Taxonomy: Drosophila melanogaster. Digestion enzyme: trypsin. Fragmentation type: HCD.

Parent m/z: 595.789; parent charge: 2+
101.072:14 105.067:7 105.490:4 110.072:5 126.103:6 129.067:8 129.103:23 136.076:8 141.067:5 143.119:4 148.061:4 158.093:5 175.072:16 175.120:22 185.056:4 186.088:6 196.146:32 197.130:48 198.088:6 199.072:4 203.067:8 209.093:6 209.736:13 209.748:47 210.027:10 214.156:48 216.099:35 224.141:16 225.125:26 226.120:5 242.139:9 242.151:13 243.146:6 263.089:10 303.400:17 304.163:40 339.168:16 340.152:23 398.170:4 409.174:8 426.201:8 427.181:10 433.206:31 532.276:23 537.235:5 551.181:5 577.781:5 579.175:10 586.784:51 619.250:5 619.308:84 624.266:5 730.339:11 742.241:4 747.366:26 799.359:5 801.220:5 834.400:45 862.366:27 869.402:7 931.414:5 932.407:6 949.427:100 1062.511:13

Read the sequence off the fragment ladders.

Precursor m/z = 595.789, charge = 2+, neutral mass = 1189.563 Da.

y-ion series, C-terminus onward, starting at 19.018 (water plus a proton):
y1 175.120: +156.102 = R
y2 304.163: +129.043 = E
y3 433.206: +129.043 = E
y4 532.276: +99.070 = V
y5 619.308: +87.032 = S
y6 747.366: +128.058 = Q
y7 834.400: +87.034 = S
y8 949.427: +115.027 = D
y9 1062.511: +113.084 = L/I
The gap from the last y ion to the whole peptide (MH+) is 128.06, which corresponds to Q

The peptide comes out as QLDSQSVEER, calculated mass 1189.557 Da. Telling L from I takes more than these masses.

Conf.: almost certain
Ions assigned: y1 175.120 | y2 304.163 | y3 433.206 | y4 532.276 | y5 619.308 | y6 747.366 | y7 834.400 | y8 949.427 | y9 1062.511 | b2 242.151 | y1-NH3 158.093 | y6-NH3 730.339 | y8-H2O 931.414 | y8-NH3 932.407 | b2-H2O 224.141 | b2-NH3 225.125 | b3-H2O 339.168 | b3-NH3 340.152 | b4-H2O 426.201 | b4-NH3 427.181 | b8-H2O 869.402 | a1 101.072 | a2 214.156 | p-H2O++ 586.784 | internal DS-CO 175.072 | internal DS-H2O 185.056 | internal SQ-H2O 198.088 | internal DS 203.067 | internal SQ 216.099